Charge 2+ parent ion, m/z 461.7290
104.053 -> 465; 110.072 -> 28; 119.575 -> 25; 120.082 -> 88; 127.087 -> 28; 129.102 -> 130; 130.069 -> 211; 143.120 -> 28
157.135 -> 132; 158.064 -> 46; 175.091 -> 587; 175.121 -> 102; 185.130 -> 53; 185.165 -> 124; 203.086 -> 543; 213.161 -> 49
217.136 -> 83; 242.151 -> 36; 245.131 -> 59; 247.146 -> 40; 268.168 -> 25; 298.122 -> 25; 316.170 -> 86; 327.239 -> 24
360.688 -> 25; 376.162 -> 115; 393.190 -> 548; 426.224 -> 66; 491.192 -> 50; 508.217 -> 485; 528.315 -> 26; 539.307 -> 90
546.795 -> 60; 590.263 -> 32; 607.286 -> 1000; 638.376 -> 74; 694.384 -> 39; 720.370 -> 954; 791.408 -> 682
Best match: MAIVDW[Dioxidation]R - 90%
Mods: dioxidation on W6; Chemical formula: C40H63N11O12S; Precursor mass error: +6.1 ppm; Bond coverage: 6 of 6; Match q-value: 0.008; From protein: 1,3-propanediol dehydrogenase (DEACI_0773, A0A8S0VVU0); Taxon: Acididesulfobacillus acetoxydans; Residues the ladder does not order: none
Explained peaks: 175.121 (y1), 393.190 (y2), 508.217 (y3), 607.286 (y4), 720.370 (y5), 360.688 (y5++), 791.408 (y6), 203.086 (b2), 316.170 (b3), 376.162 (y2-NH3), 491.192 (y3-NH3), 590.263 (y4-NH3), 175.091 (a2), 157.135 (int. AI-CO), 185.130 (int. AI), 185.165 (int. IV-CO), 213.161 (int. IV), 104.053 (immonium M)

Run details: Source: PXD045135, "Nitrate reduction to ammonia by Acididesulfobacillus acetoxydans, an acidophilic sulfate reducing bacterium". This sample is of Acididesulfobacillus acetoxydans origin. Sample details: strain: DSM 29876; material: cells; medium: anoxic basal medium with glycerol and yeast extract; time: mid-exponential phase; treatment: nitrate as electron acceptor (20 mM nitrate). The protease here was trypsin. MS2 spectra: HCD, acquired on Orbitrap Exploris 480.